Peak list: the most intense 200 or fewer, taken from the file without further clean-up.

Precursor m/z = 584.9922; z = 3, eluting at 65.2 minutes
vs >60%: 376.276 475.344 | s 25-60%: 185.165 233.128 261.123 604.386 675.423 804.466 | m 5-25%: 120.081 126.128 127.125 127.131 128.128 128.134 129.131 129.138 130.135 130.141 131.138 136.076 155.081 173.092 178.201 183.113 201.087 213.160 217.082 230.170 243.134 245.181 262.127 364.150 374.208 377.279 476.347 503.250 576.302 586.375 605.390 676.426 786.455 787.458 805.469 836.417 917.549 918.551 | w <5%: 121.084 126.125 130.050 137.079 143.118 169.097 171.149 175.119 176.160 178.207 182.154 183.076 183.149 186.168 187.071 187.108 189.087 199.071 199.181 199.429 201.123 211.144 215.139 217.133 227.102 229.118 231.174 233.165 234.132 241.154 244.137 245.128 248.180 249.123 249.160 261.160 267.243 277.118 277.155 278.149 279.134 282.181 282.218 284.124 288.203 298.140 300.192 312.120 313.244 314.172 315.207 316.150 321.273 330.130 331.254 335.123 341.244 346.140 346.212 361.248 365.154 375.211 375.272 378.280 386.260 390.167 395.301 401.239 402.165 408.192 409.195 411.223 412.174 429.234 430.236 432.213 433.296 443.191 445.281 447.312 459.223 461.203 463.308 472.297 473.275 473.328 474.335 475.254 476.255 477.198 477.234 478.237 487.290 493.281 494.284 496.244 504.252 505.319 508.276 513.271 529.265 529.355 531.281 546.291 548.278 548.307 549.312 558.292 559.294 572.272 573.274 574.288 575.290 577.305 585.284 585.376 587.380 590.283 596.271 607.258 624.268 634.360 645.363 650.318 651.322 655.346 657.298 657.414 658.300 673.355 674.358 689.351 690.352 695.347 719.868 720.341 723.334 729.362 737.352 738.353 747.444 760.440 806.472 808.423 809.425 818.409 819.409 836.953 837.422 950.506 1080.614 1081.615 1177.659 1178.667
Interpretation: LVSEFPYIEAEVK[+229.1629] (99%)
Molecular formula: C80[13C]4H130N15[15N]O24
Calculated monoisotopic mass: 1751.9548 Da
Matched intensity: 81%
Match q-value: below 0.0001
Protein match: Glycerol-3-phosphate dehydrogenase, mitochondrial (Gpd2, Q64521)
Position in protein: 526-538
Measured neutral mass: 1751.955 Da
Order not shown by the fragments: L1-V2
Peaks accounted for: 120.081 (Imm-F); 121.084 (Imm-F isotope); 126.125 (reporter); 126.128 (reporter); 127.125 (reporter); 127.131 (reporter); 128.128 (reporter); 128.134 (reporter); 129.131 (reporter); 129.138 (reporter); 130.135 (reporter); 130.141 (reporter); 131.138 (reporter); 136.076 (Imm-Y); 137.079 (Imm-Y isotope); 169.097 (internal VS-H2O); 173.092 (internal EA-CO); 183.076 (internal EA-H2O); 185.165 (a(2)); 186.168 (a(2) isotope); 187.108 (internal VS); 189.087 (internal SE-CO); 199.071 (internal SE-H2O); 201.087 (internal EA); 201.123 (internal EV-CO); 213.160 (b(2)); 215.139 (internal IE-CO); 217.082 (internal SE); 217.133 (internal FP-CO); 229.118 (internal EV); 230.170 (intact tag); 231.174 (intact tag isotope); 233.128 (internal PY-CO); 234.132 (internal PY-CO isotope); 243.134 (internal IE); 244.137 (internal IE isotope); 245.128 (internal FP); 249.123 (internal EF-CO); 249.160 (internal YI-CO); 261.123 (internal PY); 262.127 (internal PY isotope); 277.118 (internal EF); 277.155 (internal YI); 282.181 (b(3)-H2O); 298.140 (internal VSE-H2O); 300.192 (b(3)); 312.120 (internal EAE-H2O); 314.172 (internal IEA); 316.150 (internal VSE); 330.130 (internal EAE); 346.140 (internal SEF-H2O); 364.150 (internal SEF); 365.154 (internal SEF isotope); 374.208 (internal PYI); 375.211 (internal PYI isotope); 376.276 (y(1)); 377.279 (y(1) isotope); 378.280 (y(1) 2nd isotope); 401.239 (a(4)); 408.192 (internal FPY); 409.195 (internal FPY isotope); 411.223 (b(4)-H2O); 429.234 (b(4)); 430.236 (b(4) isotope); 461.203 (internal SEFP); 475.344 (y(2)); 476.347 (y(2) isotope); 477.234 (internal YIEA); 478.237 (internal YIEA isotope); 503.250 (internal PYIE); 504.252 (internal PYIE isotope); 548.307 (a(5)); 549.312 (a(5) isotope); 558.292 (b(5)-H2O); 559.294 (b(5)-H2O isotope); 574.288 (internal PYIEA); 575.290 (internal PYIEA isotope); 576.302 (b(5)); 586.375 (y(3)-H2O); 587.380 (y(3)-H2O isotope); 604.386 (y(3)); 605.390 (y(3) isotope); 645.363 (a(6)); 655.346 (b(6)-H2O); 657.414 (y(4)-H2O); 673.355 (b(6)); 674.358 (b(6) isotope); 675.423 (y(4)); 676.426 (y(4) isotope); 786.455 (y(5)-H2O); 804.466 (y(5)); 805.469 (y(5) isotope); 806.472 (y(5) 2nd isotope); 808.423 (a(7)); 818.409 (b(7)-H2O); 819.409 (b(7)-H2O isotope); 836.417 (b(7)); 837.422 (b(7) isotope); 917.549 (y(6)); 918.551 (y(6) isotope); 1080.614 (y(7)); 1177.659 (y(8))

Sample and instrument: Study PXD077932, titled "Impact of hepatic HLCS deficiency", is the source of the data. The sample under study is from Mus musculus. Sample details: run type: fraction series; material: liver; genotype: Hlcs floxed; time: 24 h fasted; tmt mix: eGFP-injected control and iCre-injected Hlcs liver knockout; fraction: 14. Peptides were generated by digestion with trypsin. Acquisition: HCD on Orbitrap Fusion Lumos.